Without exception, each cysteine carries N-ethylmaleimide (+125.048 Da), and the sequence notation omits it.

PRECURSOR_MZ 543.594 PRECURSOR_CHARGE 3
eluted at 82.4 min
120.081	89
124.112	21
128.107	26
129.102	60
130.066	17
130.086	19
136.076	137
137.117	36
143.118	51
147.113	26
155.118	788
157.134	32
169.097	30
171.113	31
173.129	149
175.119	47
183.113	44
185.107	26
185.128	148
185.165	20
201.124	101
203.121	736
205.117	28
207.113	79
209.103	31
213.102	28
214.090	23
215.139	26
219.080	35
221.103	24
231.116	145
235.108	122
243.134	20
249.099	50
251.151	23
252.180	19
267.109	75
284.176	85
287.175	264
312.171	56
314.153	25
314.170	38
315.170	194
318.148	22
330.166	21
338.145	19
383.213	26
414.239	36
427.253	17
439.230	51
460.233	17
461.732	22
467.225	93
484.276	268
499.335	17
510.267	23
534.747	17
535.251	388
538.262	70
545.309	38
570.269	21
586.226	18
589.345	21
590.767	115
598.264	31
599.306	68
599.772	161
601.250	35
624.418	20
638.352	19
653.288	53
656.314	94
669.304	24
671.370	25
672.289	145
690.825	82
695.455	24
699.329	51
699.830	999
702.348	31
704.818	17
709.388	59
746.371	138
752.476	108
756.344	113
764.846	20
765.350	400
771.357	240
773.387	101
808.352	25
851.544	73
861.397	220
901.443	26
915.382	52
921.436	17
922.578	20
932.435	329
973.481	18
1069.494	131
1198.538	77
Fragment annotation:
- 120.081: immonium F
- 143.118: GI-CO internal
- 171.113: GI internal
- 173.129: SI-CO internal
- 183.113: SI-H2O internal
- 185.128: y1
- 201.124: SI internal
- 203.121: a2
- 209.103: HA internal
- 215.139: IE-CO internal
- 219.080: MS internal
- 231.116: b2
- 243.134: IE internal
- 249.099: EH-H2O internal
- 267.109: EH internal
- 314.170: y2
- 318.148: b3
- 330.166: SIE internal
- 338.145: EHA internal
- 427.253: y3
- 467.225: SIEH internal
- 484.276: y4
- 535.251: y9^2+
- 590.767: y10-H2O^2+
- 599.306: y5
- 599.772: y10^2+
- 656.314: y11^2+
- 690.825: y12-H2O^2+
- 699.830: y12^2+
- 746.371: y6
- 756.344: y13-H2O^2+
- 765.350: y13^2+
- 861.397: y7
- 932.435: y8
- 1069.494: y9
- 1198.538: y10
Putative peptide: VMSIEHADFDGIER[+10.0083]
Confidence: 99%
Chemical formula: C63[13C]6H107N15[15N]4O24S
Calculated monoisotopic mass: 1627.7540 Da
Intensity explained: 59%
Bonds covered: 13 of 13
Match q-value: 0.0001
Protein: T-complex protein 1 subunit beta (CCT2, Q9W392)
Order not fixed by the main ion series: none

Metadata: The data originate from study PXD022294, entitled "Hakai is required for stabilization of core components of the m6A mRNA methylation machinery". Organism: Drosophila melanogaster. The sample: strain: S2R+; material: cells; silac mix: Hakai knockdown (heavy) vs lacZ control knockdown (light), forward. The digest was prepared with trypsin. The instrument in this experiment was Q Exactive Plus; ions were fragmented by HCD.